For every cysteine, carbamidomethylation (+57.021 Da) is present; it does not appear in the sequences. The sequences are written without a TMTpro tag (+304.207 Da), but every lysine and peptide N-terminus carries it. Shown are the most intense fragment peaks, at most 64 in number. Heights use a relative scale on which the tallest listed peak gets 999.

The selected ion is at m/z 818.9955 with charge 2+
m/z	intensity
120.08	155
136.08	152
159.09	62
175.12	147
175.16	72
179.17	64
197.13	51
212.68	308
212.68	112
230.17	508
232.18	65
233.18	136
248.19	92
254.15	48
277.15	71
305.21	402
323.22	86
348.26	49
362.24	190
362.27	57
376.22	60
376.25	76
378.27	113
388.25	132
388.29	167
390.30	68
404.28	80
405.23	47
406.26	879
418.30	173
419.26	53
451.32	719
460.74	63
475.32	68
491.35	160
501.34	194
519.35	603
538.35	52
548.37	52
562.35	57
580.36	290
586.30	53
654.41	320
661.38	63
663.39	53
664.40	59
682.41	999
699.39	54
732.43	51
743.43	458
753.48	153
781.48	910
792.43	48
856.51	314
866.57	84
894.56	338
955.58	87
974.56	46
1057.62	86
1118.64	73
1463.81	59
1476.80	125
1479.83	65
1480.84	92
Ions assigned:
* 136.08 = immonium Y
* 277.15 = int(LY)
* 305.21 = intact tag
* 376.22 = int(LYV)
* 378.27 = a1
* 406.26 = b1
* 451.32 = y1
* 491.35 = a2
* 501.34 = b2-H2O
* 519.35 = b2
* 562.35 = y2-H2O
* 580.36 = y2
* 654.41 = a3
* 664.40 = b3-H2O
* 682.41 = b3
* 743.43 = y3
* 753.48 = a4
* 781.48 = b4
* 856.51 = y4
* 866.57 = a5
* 894.56 = b5
* 955.58 = y5
* 1057.62 = b6
* 1118.64 = y6
Peptide: TLYVIYEK [secure]
Calculated monoisotopic mass: 1635.9733 Da
Bonds covered: 7 of 7
Protein match: Immunity-related GTPase family M protein (Irgm, Q6AYC2)
Taxon: Rattus norvegicus
Measured neutral mass: 1635.976 Da
Stretches of unproven order: none

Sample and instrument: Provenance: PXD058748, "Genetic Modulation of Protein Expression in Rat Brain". The sample was taken from Rattus norvegicus. Conditions of this sample: material: whole brain. The sample was digested using trypsin. Precursors were fragmented using HCD; instrument: Orbitrap Fusion.